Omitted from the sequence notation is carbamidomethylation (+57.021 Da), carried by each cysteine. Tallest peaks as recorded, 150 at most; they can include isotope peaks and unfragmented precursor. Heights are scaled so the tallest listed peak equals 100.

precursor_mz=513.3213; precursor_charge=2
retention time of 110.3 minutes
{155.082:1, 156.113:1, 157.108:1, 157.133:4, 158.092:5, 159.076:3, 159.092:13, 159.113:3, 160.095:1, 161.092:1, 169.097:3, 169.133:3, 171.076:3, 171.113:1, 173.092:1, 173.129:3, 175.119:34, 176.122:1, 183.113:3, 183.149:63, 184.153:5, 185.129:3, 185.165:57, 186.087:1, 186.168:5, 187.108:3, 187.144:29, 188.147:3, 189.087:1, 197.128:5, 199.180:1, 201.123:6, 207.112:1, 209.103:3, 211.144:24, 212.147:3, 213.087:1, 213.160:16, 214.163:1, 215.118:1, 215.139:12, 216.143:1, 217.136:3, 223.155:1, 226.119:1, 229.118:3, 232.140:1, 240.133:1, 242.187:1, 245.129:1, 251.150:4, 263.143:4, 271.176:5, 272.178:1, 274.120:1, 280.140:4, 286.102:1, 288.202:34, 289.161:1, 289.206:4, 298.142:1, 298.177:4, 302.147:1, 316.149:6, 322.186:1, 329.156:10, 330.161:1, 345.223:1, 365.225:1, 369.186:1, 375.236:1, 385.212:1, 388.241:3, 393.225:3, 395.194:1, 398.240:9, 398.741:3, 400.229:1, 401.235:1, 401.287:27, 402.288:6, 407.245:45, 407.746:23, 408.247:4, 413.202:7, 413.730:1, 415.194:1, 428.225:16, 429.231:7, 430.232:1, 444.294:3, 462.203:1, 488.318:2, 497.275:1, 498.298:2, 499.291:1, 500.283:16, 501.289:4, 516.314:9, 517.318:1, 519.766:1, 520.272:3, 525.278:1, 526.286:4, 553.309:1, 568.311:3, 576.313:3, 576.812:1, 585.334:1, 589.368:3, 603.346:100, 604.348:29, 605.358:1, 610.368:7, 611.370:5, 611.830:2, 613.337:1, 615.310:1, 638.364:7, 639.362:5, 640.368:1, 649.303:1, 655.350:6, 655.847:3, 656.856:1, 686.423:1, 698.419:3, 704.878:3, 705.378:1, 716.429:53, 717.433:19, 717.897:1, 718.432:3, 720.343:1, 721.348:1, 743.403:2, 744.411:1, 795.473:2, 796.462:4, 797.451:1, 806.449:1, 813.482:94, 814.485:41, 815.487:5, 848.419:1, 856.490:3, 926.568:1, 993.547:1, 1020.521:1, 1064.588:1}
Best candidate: VLPLSDLLR
Certainty: high
PTMs: none | Formula: C47H84N12O13 | Calculated mass: 1024.6281 Da | Precursor error: -0.0 ppm | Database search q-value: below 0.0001
Fragment annotation: 157.108 (y1-H2O), 158.092 (y1-NH3), 173.129 (int. LS-CO), 175.119 (y1), 176.122 (y1 M+1), 183.113 (int. LS-H2O), 183.149 (int. LP-CO), 184.153 (int. LP-CO M+1), 185.165 (a2), 186.168 (a2 M+1), 201.123 (int. LS), 211.144 (int. LP), 212.147 (int. LP M+1), 213.160 (b2), 214.163 (b2 M+1), 229.118 (int. DL), 271.176 (y2-NH3), 272.178 (y2-NH3 M+1), 288.202 (y2), 289.206 (y2 M+1), 298.142 (int. LSD-H2O), 298.177 (int. PLS), 316.149 (int. LSD), 398.240 (y7-H2O(2+)), 398.741 (y7-H2O(2+) M+1), 401.287 (y3), 402.288 (y3 M+1), 407.245 (y7(2+)), 407.746 (y7(2+) M+1), 408.247 (y7(2+) M+2), 413.202 (int. PLSD), 429.231 (int. LSDL), 430.232 (int. LSDL M+1), 498.298 (y4-H2O), 499.291 (y4-NH3), 516.314 (y4), 517.318 (y4 M+1), 526.286 (int. PLSDL), 585.334 (y5-H2O), 603.346 (y5), 604.348 (y5 M+1), 698.419 (y6-H2O), 716.429 (y6), 717.433 (y6 M+1), 718.432 (y6 M+2), 795.473 (y7-H2O), 796.462 (y7-NH3), 813.482 (y7), 814.485 (y7 M+1), 815.487 (y7 M+2), 926.568 (y8)
Likely interfering peptide: RGDVPIVSALSTLAYDGRR, charge 4, m/z 512.28; its peaks: 329.156 (b3), 388.241 (y3), 428.225 (b4), 525.278 (b5), 638.364 (b6)

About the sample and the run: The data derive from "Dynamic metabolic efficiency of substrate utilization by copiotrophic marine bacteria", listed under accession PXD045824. Species in the dataset: Alteromonas macleodii and Ruegeria pomeroyi DSS-3. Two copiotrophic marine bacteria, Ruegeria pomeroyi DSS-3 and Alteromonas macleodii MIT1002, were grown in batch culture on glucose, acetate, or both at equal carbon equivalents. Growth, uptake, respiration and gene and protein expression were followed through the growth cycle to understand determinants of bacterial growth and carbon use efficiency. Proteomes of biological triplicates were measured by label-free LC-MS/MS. Recorded for this sample: strain: DSS-3; material: cells; medium: glucose + acetate. The proteins were cleaved with trypsin. What were the spectra measured on? Orbitrap Fusion.